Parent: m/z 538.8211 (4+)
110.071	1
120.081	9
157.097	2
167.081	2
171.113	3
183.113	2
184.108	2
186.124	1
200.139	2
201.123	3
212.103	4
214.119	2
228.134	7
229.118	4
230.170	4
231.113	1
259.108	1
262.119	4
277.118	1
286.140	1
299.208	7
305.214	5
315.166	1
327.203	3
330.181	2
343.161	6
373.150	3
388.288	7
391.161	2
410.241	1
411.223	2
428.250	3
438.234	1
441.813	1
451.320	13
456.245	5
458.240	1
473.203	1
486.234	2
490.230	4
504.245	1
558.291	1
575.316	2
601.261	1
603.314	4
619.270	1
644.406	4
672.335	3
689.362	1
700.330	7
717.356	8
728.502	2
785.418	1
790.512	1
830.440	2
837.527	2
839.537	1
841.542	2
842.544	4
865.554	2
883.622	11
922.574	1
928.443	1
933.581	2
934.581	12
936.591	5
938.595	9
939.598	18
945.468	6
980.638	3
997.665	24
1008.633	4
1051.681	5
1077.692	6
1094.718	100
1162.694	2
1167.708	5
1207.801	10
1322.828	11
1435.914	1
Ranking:
* LGGVEFNIDLPNK[TMTpro]K[TMTpro]	almost certain, 99%
Elemental formula: C86[13C]14H164N20[15N]4O27; Intensity explained: 72%; Cleavages seen: 12 of 13; Source protein: Copper transport protein ATOX1 (Atox1, Q9WUC4)
Fragment matches:
- 1094.72: y4
- 997.67: y3
- 451.32: y1
- 1322.83: y6
- 883.62: y2
- 1207.80: y5
- 120.08: immonium F
- 717.36: b7
- 700.33: b7-NH3
- 299.21: a4
- 228.13: b3
- 1077.69: y4-NH3
- 343.16: internal-NID
- 945.47: b9
- 305.21: tag ion
- 456.25: b5
- 262.12: internal-FN
- 644.41: internal-PNK[TMTpro]
- 603.31: b6
- 212.10: internal-PN
- 490.23: internal-VEFN
- 229.12: internal-VE
- 428.25: a5
- 373.15: internal-EFN-H2O
- 327.20: b4
- 171.11: b2
- 201.12: internal-VE-CO
- 980.64: y3-NH3
- 214.12: internal-GGV
- 575.32: a6
- 391.16: internal-EFN
- 200.14: a3
- 184.11: internal-PN-CO
- 157.10: internal-GV
- 830.44: b8
- 1435.91: y7
- 689.36: a7
- 286.14: internal-GVE
- 438.23: b5-H2O
- 277.12: internal-EF
- 504.25: internal-EFNI
- 259.11: internal-EF-H2O
- 928.44: b9-NH3

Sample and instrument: The sample was taken from Rattus norvegicus. Conditions of this sample: material: hippocampus; time: young adult (8 weeks old at start); tmt mix: ethanol gavage and water gavage rats; fraction: 7. The peptides result from digestion with trypsin. Data were collected on Q Exactive HF.